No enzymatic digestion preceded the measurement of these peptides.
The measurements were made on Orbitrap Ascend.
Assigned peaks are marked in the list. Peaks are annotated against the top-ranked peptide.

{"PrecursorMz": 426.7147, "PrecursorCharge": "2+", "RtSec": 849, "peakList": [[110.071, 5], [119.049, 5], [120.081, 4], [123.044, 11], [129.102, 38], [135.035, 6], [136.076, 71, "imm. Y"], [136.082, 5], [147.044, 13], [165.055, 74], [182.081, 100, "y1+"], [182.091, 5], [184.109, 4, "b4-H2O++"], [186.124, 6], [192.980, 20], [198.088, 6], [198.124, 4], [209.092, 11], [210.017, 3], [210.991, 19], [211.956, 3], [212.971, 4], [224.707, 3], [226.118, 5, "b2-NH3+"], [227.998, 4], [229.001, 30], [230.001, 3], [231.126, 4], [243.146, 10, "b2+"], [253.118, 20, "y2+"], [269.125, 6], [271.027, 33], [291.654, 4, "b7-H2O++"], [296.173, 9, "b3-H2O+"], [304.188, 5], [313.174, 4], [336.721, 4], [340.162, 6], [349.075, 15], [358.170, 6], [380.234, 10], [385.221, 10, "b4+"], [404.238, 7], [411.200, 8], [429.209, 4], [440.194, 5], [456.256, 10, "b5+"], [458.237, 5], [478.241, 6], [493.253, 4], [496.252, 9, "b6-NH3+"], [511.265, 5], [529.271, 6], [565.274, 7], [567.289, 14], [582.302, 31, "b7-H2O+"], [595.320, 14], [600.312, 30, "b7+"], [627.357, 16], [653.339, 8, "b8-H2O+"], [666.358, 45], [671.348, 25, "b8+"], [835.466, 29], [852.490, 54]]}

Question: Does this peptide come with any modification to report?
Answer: Modifications to report: none.

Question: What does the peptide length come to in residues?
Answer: 9 residues.

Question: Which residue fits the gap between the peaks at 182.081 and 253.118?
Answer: Measured gap 71.037 versus residue mass 71.037: a match to alanine (A).

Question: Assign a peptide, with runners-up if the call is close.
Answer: NKAAAGSAY
Reliability: very high, 99%
Other contenders: none close

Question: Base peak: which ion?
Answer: m/z 182.081 is labelled y1+, which refers to the last residue (Y), charge 1+.

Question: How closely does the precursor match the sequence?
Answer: Using the theoretical m/z of 426.7141, one obtains an error of +1.3 ppm.